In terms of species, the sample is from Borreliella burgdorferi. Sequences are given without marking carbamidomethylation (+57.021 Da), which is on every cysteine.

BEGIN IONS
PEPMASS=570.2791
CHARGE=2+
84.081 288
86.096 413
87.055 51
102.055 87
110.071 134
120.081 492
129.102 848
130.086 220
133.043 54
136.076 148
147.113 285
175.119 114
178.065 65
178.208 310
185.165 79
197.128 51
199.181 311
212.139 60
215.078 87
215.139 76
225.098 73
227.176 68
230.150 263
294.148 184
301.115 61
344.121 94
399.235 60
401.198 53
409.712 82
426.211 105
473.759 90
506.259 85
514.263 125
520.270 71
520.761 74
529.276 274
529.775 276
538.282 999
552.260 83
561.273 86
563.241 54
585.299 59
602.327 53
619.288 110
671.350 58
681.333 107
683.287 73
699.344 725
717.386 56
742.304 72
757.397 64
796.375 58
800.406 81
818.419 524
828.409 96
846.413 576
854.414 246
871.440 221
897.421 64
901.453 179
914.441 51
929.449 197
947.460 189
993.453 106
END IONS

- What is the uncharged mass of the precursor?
  It comes to 1138.544 Da, via (m/z − 1.00728) × 2.

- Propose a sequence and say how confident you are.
  ELRDANFM[Oxidation]K
Estimated probability: 99%

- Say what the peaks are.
  84.081 -> imm K-NH3 | 86.096 -> imm L/I | 87.055 -> imm N | 102.055 -> a1 | 120.081 -> imm F | 129.102 -> y1-H2O | 130.086 -> y1-NH3 | 147.113 -> y1 | 215.139 -> a2 | 230.150 -> y2-CH4SO | 294.148 -> y2 | 301.115 -> internal DAN | 399.235 -> b3 | 514.263 -> b4 | 538.282 -> precursor-CH4SO++ | 561.273 -> precursor-H2O++ | 585.299 -> b5 | 671.350 -> a6 | 681.333 -> b6-H2O | 699.344 -> b6 | 818.419 -> a7 | 828.409 -> b7-H2O | 846.413 -> b7 | 897.421 -> y7 | 929.449 -> b8-CH4SO | 993.453 -> b8

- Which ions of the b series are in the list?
  b3, b4, b5, b6, b7 and b8.

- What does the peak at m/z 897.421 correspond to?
  The m/z 897.421 peak is y7, meaning the last 7 residues (RDANFMK), charge 1+.